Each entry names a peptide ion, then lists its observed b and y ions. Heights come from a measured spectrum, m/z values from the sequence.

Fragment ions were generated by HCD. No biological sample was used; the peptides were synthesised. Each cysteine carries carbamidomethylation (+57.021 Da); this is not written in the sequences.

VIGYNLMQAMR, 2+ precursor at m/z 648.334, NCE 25
mz:1083.507 ab:100 (y9), mz:863.423 ab:31 (y7), mz:213.160 ab:29 (b2), mz:636.296 ab:24 (y5)
mz:749.380 ab:13 (y6), mz:505.255 ab:13 (y4), mz:598.799 ab:11 (y10++), mz:270.181 ab:11 (b3)
mz:1026.486 ab:10 (y8), mz:377.197 ab:7 (y3), mz:175.119 ab:5 (y1), mz:306.159 ab:4 (y2)
mz:660.372 ab:4 (b6), mz:1196.591 ab:3 (y10), mz:547.287 ab:2 (b5), mz:433.245 ab:2 (b4)
mz:542.257 ab:2 (y9++), mz:513.747 ab:2 (y8++), mz:432.215 ab:1 (y7++), mz:1121.548 ab:1 (b10)
mz:791.412 ab:1 (b7), mz:919.471 ab:1 (b8)

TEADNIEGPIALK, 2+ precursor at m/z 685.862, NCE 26
mz:727.435 ab:100 (y7), mz:231.098 ab:62 (b2), mz:1140.626 ab:61 (y11), mz:598.392 ab:51 (y6)
mz:1069.589 ab:27 (y10), mz:840.519 ab:24 (y8), mz:954.562 ab:22 (y9), mz:331.234 ab:18 (y3)
mz:644.289 ab:18 (b6), mz:302.135 ab:15 (b3), mz:147.113 ab:12 (y1), mz:417.162 ab:11 (b4)
mz:260.197 ab:11 (y2), mz:531.205 ab:9 (b5), mz:541.371 ab:8 (y5), mz:773.331 ab:4 (b7)
mz:570.817 ab:4 (y11++), mz:1111.527 ab:3 (b11), mz:1040.490 ab:3 (b10), mz:1224.611 ab:2 (b12)
mz:635.338 ab:2 (y12++), mz:830.353 ab:1 (b8), mz:477.785 ab:1 (y9++), mz:1269.668 ab:1 (y12)

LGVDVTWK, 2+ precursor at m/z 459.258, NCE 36
mz:333.192 ab:100 (y2), mz:434.240 ab:66 (y3), mz:804.425 ab:57 (y7), mz:648.335 ab:52 (y5)
mz:147.113 ab:40 (y1), mz:171.113 ab:38 (b2), mz:533.308 ab:35 (y4), mz:747.404 ab:15 (y6)
mz:385.208 ab:5 (b4)

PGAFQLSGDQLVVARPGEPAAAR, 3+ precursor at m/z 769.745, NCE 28
mz:770.418 ab:100 (b15++), mz:847.453 ab:35 (y17++), mz:847.455 ab:35 (b17++), mz:903.995 ab:25 (y18++)
mz:968.024 ab:15 (y19++), mz:803.937 ab:13 (y16++), mz:226.119 ab:10 (b3), mz:1041.558 ab:8 (y20++)
mz:614.326 ab:6 (y6), mz:614.330 ab:6 (b6), mz:501.246 ab:6 (b5), mz:717.912 ab:6 (y14++)
mz:373.187 ab:6 (b4), mz:1077.077 ab:5 (y21++), mz:155.081 ab:5 (b2), mz:1105.587 ab:4 (y22++)
mz:485.283 ab:3 (y5), mz:547.807 ab:2 (y11++), mz:175.119 ab:2 (y1), mz:597.341 ab:2 (y12++)
mz:911.976 ab:2 (b18++), mz:768.400 ab:2 (y8), mz:775.426 ab:2 (y15++), mz:701.362 ab:1 (b7)
mz:758.383 ab:1 (b8), mz:873.410 ab:1 (b9), mz:960.502 ab:1 (b19++), mz:653.883 ab:1 (y13++)
mz:462.754 ab:1 (y9++), mz:498.273 ab:1 (y10++)

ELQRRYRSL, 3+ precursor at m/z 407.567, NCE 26
mz:538.298 ab:100 (y4), mz:342.201 ab:60 (b5++), mz:347.703 ab:49 (y5++), mz:375.235 ab:36 (y3)
mz:501.783 ab:35 (b7++), mz:545.299 ab:23 (b8++), mz:219.134 ab:18 (y2)

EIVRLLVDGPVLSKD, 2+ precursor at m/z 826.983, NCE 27
mz:938.567 ab:100 (b8), mz:715.398 ab:75 (y7), mz:1191.710 ab:48 (b11), mz:349.172 ab:45 (y3)
mz:1304.794 ab:44 (b12), mz:262.140 ab:30 (y2), mz:462.256 ab:28 (y4), mz:1391.826 ab:28 (b13)
mz:823.540 ab:27 (b7), mz:995.588 ab:23 (b9), mz:724.472 ab:16 (b6), mz:830.425 ab:13 (y8)
mz:596.358 ab:11 (b11++), mz:929.494 ab:9 (y9), mz:546.824 ab:7 (b10++), mz:498.298 ab:7 (b9++)
mz:498.303 ab:7 (b4), mz:762.461 ab:5 (y14++), mz:696.417 ab:5 (b13++), mz:658.377 ab:5 (y6)
mz:760.464 ab:5 (b14++), mz:705.919 ab:4 (y13++), mz:611.388 ab:3 (b5), mz:652.900 ab:3 (b12++)
mz:656.385 ab:3 (y12++), mz:243.134 ab:3 (b2)

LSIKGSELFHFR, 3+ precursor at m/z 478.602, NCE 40
mz:175.119 ab:100 (y1), mz:459.246 ab:97 (y3), mz:606.315 ab:81 (y4), mz:322.187 ab:76 (y2)
mz:992.495 ab:66 (y8), mz:201.123 ab:62 (b2), mz:560.799 ab:56 (y9++), mz:230.127 ab:38 (y3++)
mz:719.399 ab:36 (y5), mz:496.751 ab:20 (y8++), mz:935.473 ab:15 (y7), mz:617.341 ab:12 (y10++)
mz:715.398 ab:12 (b7), mz:303.661 ab:10 (y4++), mz:848.441 ab:9 (y6)

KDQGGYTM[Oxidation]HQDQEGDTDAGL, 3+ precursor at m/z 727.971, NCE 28
mz:961.877 ab:100 (b17++), mz:189.123 ab:99 (y2), mz:132.102 ab:58 (y1), mz:997.395 ab:51 (b18++)
mz:853.839 ab:44 (b15++), mz:1025.906 ab:43 (b19++), mz:767.815 ab:37 (b13++), mz:703.294 ab:24 (b12++)
mz:260.160 ab:16 (y3), mz:796.326 ab:15 (b14++), mz:904.363 ab:13 (b16++), mz:639.264 ab:13 (b11++)
mz:581.751 ab:5 (b10++), mz:649.294 ab:5 (b6), mz:244.129 ab:4 (b2), mz:1034.436 ab:3 (b9)
mz:375.187 ab:3 (y4), mz:897.377 ab:3 (b8), mz:648.284 ab:3 (y7), mz:750.342 ab:2 (b7)
mz:372.188 ab:2 (b3), mz:476.235 ab:2 (y5), mz:1162.495 ab:2 (b10), mz:1277.521 ab:2 (b11)
mz:486.231 ab:2 (b5), mz:777.326 ab:1 (y8), mz:517.722 ab:1 (b9++), mz:429.209 ab:1 (b4)

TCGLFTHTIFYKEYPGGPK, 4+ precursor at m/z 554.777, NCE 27
mz:652.340 ab:100 (y17+++), mz:705.684 ab:34 (y18+++), mz:747.367 ab:24 (y7), mz:262.086 ab:24 (b2)
mz:700.366 ab:22 (y12++), mz:595.638 ab:19 (y15+++), mz:455.261 ab:13 (y5), mz:892.954 ab:12 (y15++)
mz:633.333 ab:12 (y16+++), mz:618.325 ab:10 (y6), mz:512.933 ab:8 (y13+++), mz:768.896 ab:7 (y13++)
mz:819.420 ab:7 (y14++), mz:593.301 ab:7 (y10++), mz:649.843 ab:5 (y11++), mz:147.113 ab:5 (y1)
mz:875.462 ab:5 (y8), mz:546.616 ab:4 (y14+++), mz:409.187 ab:4 (b7++), mz:438.235 ab:3 (y8++)
mz:244.166 ab:3 (y2), mz:358.208 ab:2 (y4), mz:228.134 ab:2 (y5++)

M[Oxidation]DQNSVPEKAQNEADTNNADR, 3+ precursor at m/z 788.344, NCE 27
mz:836.880 ab:100 (y15++), mz:876.381 ab:17 (y8), mz:986.951 ab:14 (y18++), mz:886.414 ab:13 (y16++)
mz:805.344 ab:12 (y7), mz:929.930 ab:12 (y17++), mz:391.128 ab:12 (b3), mz:690.317 ab:10 (y6)
mz:263.070 ab:9 (b2), mz:1119.466 ab:8 (y10), mz:505.171 ab:8 (b4), mz:723.832 ab:8 (y13++)
mz:788.353 ab:8 (y14++), mz:1005.423 ab:6 (y9), mz:175.119 ab:6 (y1), mz:592.203 ab:6 (b5)
mz:691.272 ab:5 (b6), mz:1318.562 ab:5 (y12), mz:1050.981 ab:4 (y19++), mz:1247.525 ab:3 (y11)
mz:589.269 ab:3 (y5), mz:1108.494 ab:2 (y20++), mz:1672.752 ab:2 (y15), mz:475.226 ab:2 (y4)
mz:744.325 ab:2 (b13++), mz:361.183 ab:1 (y3), mz:290.146 ab:1 (y2), mz:779.844 ab:1 (b14++)
mz:1116.499 ab:1 (b10), mz:558.753 ab:1 (b10++), mz:622.782 ab:1 (b11++), mz:1244.558 ab:1 (b11)
mz:624.266 ab:1 (y11++), mz:560.237 ab:1 (y10++), mz:679.804 ab:1 (b12++), mz:917.367 ab:1 (b8)
mz:1358.600 ab:1 (b12), mz:1446.657 ab:1 (y13), mz:659.785 ab:1 (y12++), mz:1575.699 ab:1 (y14)
mz:1001.924 ab:1 (b18++), mz:1037.443 ab:1 (b19++)

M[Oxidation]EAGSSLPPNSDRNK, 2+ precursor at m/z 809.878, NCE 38
mz:927.464 ab:100 (y8), mz:417.257 ab:21 (y3), mz:464.236 ab:16 (y8++), mz:1271.634 ab:15 (y12)
mz:830.411 ab:13 (y7), mz:348.122 ab:12 (b3), mz:277.085 ab:12 (b2), mz:1127.580 ab:10 (y10)

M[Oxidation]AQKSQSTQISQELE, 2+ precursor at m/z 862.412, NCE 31
mz:1119.546 ab:100 (b10), mz:732.343 ab:96 (b13++), mz:503.735 ab:85 (b9++), mz:1006.462 ab:63 (b9)
mz:261.145 ab:62 (y2), mz:560.277 ab:56 (b10++), mz:148.060 ab:52 (y1), mz:690.324 ab:48 (b6)
mz:347.138 ab:40 (b3), mz:1206.578 ab:32 (b11), mz:603.793 ab:31 (b11++), mz:390.187 ab:27 (y3)
mz:777.356 ab:25 (b7), mz:667.822 ab:23 (b12++), mz:605.278 ab:21 (y5), mz:878.404 ab:21 (b8)
mz:475.233 ab:17 (b4), mz:562.265 ab:16 (b5), mz:1334.637 ab:15 (b12), mz:219.080 ab:15 (b2)
mz:518.246 ab:15 (y4), mz:1463.679 ab:13 (b13), mz:788.885 ab:12 (b14++), mz:788.894 ab:12 (y14++)
mz:718.362 ab:10 (y6), mz:1377.686 ab:9 (y12)

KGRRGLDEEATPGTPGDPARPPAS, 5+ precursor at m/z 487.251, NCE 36
mz:521.275 ab:100 (b9++), mz:556.794 ab:92 (b10++), mz:106.050 ab:68 (y1), mz:695.383 ab:67 (y7)
mz:348.195 ab:58 (y7++), mz:392.233 ab:53 (b7++), mz:607.318 ab:46 (b11++), mz:684.355 ab:33 (b13++)
mz:482.746 ab:27 (y10++), mz:371.193 ab:24 (y4), mz:456.754 ab:24 (b8++), mz:527.294 ab:20 (y5)
mz:405.214 ab:13 (b11+++), mz:734.879 ab:11 (b14++), mz:964.485 ab:9 (y10), mz:610.307 ab:9 (y13++)
mz:867.432 ab:8 (y9), mz:347.853 ab:5 (b9+++), mz:490.255 ab:5 (b14+++), mz:274.140 ab:4 (y3)
mz:783.458 ab:4 (b7), mz:371.532 ab:4 (b10+++), mz:533.270 ab:4 (y11++), mz:869.429 ab:3 (b17++)
mz:810.410 ab:3 (y8), mz:177.087 ab:3 (y2), mz:655.844 ab:2 (b12++), mz:186.124 ab:2 (b2)
mz:1122.554 ab:2 (y12), mz:334.719 ab:1 (b6++)